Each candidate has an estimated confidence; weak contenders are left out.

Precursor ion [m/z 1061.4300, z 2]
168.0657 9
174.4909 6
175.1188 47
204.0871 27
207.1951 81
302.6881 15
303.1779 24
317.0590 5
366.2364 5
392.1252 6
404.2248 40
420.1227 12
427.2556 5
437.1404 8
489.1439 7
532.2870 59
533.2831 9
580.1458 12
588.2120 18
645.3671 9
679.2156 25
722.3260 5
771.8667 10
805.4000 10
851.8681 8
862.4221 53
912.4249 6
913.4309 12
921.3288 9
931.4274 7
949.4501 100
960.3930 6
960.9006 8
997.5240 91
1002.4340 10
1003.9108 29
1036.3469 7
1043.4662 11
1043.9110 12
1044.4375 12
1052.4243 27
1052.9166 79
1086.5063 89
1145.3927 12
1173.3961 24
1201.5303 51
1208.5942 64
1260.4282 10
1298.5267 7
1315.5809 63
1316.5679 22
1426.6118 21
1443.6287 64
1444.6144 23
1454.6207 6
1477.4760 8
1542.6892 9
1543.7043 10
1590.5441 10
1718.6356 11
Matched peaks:
m/z 175.1188: y1+ +R
m/z 303.1779: y2+ +Q
m/z 404.2248: y3+ +T
m/z 532.2870: y4+ +Q
m/z 645.3671: y5+ +I
m/z 805.4000: y6+ +C(cam)
m/z 862.4221: y7+ +G
m/z 949.4501: y8+ +S
m/z 1086.5063: y9+ +H
m/z 1201.5303: y10+ +D
m/z 1315.5809: y11+ +N
m/z 1443.6287: y12+ +Q
m/z 722.3260: y12++
m/z 1542.6892: y13+ +V
m/z 771.8667: y13++
m/z 851.8681: y14++ +C(cam)
m/z 960.3930: y16++ +GC(cam)
m/z 1003.9108: y17++ +S
m/z 420.1227: b4+
m/z 580.1458: b5+ +C(cam)
m/z 679.2156: b6+ +V
m/z 921.3288: b8+ +QN
m/z 1036.3469: b9+ +D
m/z 1173.3961: b10+ +H
m/z 1260.4282: b11+ +S
m/z 1477.4760: b13+ +GC(cam)
m/z 1590.5441: b14+ +I
m/z 1718.6356: b15+ +Q
m/z 931.4274: y8-H2O+
m/z 1426.6118: y12-NH3+
m/z 392.1252: a4+
m/z 1052.4243: precursor-H2O++
m/z 1052.9166: precursor-NH3++
m/z 960.9006: y16++ iso1
m/z 1543.7043: y13+ iso1
Call: DSGC(cam)C(cam)VQNDHSGC(cam)IQTQR, 99%
Modifications: carbamidomethylation on C4, carbamidomethylation on C5 and carbamidomethylation on C13
Formula: C79H128N30O33S3
Precursor error: +1.5 ppm
Cleavages seen: 16 of 17
Source protein: Inactive rhomboid protein 2 (RHBDF2, Q6PJF5)
Position in protein: 496-513
Protein's organism: Homo sapiens
Precursor neutral mass: 2120.845 Da

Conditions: Species: Homo sapiens. Recorded for this sample: strain: OVISE; material: cultured cells; genotype: ARID1A mutant with tet-inducible wild-type ARID1A; treatment: vehicle (DMSO); time: 96 h; medium: RPMI 1640 with 10% fetal calf serum. Enzymatic digestion was performed using trypsin. Peptide fragmentation: HCD.